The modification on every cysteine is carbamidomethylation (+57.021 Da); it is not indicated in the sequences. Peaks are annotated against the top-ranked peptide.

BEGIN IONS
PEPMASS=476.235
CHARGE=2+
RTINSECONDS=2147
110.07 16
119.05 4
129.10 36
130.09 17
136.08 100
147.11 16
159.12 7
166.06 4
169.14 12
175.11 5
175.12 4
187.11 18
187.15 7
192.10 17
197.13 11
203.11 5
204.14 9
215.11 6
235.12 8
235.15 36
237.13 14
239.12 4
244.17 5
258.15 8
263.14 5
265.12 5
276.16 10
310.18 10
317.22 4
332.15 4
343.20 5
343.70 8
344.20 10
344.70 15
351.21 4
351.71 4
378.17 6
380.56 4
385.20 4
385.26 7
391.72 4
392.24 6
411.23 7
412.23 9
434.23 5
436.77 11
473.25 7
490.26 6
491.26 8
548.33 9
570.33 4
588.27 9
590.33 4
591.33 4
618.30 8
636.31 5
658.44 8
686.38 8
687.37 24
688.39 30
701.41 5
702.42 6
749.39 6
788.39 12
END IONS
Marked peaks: 129.10 (y1-H2O), 130.09 (y1-NH3), 136.08 (immonium Y), 147.11 (y1), 237.13 (a2), 265.12 (b2), 310.18 (y2), 378.17 (internal VDY), 473.25 (y3), 588.27 (y4), 788.39 (y6)
Proposed peptide: YTVDYYK (confidence 99%)
PTMs: none | Bond coverage: 6 of 6 | Source protein: Pyruvate carboxylase (RAK27_16805, A0AAW9K6R5) | Position in protein: 684-690 | Order not shown by the fragments: none

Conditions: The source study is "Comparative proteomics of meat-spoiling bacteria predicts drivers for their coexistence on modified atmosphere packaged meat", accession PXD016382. Enzyme used for proteolysis: trypsin. The instrument in this experiment was Q Exactive HF-X; ions were fragmented by HCD.